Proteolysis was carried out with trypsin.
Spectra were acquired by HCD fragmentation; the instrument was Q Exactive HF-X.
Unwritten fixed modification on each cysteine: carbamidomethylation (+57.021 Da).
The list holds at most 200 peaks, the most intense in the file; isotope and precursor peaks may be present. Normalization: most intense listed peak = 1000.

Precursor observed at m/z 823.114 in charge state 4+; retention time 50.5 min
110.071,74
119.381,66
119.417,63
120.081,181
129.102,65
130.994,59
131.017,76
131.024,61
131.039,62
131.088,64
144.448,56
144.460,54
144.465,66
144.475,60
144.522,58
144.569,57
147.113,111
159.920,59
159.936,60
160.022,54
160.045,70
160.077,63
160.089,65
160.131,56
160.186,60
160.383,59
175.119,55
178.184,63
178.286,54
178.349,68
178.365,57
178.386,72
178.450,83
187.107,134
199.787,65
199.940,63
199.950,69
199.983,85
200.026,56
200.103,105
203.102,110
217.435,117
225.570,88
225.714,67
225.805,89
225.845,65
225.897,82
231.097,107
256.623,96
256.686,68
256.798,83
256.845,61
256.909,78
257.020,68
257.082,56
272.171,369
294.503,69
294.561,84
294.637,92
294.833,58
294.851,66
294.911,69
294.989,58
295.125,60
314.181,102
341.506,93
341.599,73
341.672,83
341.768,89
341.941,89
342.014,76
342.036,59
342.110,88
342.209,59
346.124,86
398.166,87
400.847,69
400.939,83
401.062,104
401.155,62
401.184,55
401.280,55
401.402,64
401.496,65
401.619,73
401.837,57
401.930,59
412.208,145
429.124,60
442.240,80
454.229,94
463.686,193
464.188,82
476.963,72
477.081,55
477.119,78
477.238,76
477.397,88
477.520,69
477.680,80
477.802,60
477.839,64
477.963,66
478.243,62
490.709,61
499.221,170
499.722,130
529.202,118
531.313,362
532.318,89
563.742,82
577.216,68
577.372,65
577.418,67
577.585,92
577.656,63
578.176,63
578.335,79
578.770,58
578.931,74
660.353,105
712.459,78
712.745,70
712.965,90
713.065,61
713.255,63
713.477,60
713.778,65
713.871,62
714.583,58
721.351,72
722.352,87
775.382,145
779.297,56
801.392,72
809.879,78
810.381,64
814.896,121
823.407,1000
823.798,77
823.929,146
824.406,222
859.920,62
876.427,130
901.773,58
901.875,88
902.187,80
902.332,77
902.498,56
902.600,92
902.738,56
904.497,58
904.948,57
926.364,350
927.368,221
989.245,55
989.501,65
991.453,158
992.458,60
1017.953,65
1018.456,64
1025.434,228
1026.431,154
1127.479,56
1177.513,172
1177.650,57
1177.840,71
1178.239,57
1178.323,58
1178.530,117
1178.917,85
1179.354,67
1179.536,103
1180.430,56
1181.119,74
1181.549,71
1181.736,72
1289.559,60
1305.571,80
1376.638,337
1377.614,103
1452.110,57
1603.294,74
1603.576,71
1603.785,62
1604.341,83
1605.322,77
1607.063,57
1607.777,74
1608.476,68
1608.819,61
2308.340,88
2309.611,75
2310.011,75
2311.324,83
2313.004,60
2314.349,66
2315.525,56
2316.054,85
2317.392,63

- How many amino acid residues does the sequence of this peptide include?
  The peptide has 29 residues.

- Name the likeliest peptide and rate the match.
  1. FDEHPANDVTEDSDVK(gg)AQGEDTDEPSSIK (confidence 99%)

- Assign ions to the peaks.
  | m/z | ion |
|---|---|
| 110.071 | imm(H) |
| 120.081 | imm(F) |
| 129.102 | y1-H2O |
| 147.113 | y1 |
| 346.124 | int TED |
| 398.166 | int PAND |
| 442.240 | int K(gg)AQ |
| 463.686 | b8++ |
| 464.188 | b8++ iso1 |
| 529.202 | b4 |
| 531.313 | y5 |
| 532.318 | y5 iso1 |
| 563.742 | b10++ |
| 660.353 | y6 |
| 775.382 | y7 |
| 809.879 | y14++ |
| 810.381 | y14++ iso1 |
| 876.427 | y8 |
| 926.364 | b8 |
| 927.368 | b8 iso1 |
| 991.453 | y9 |
| 992.458 | y9 iso1 |
| 1017.953 | y18++ |
| 1018.456 | y18++ iso1 |
| 1025.434 | b9 |
| 1026.431 | b9 iso1 |
| 1177.513 | y11 |
| 1305.571 | y12 |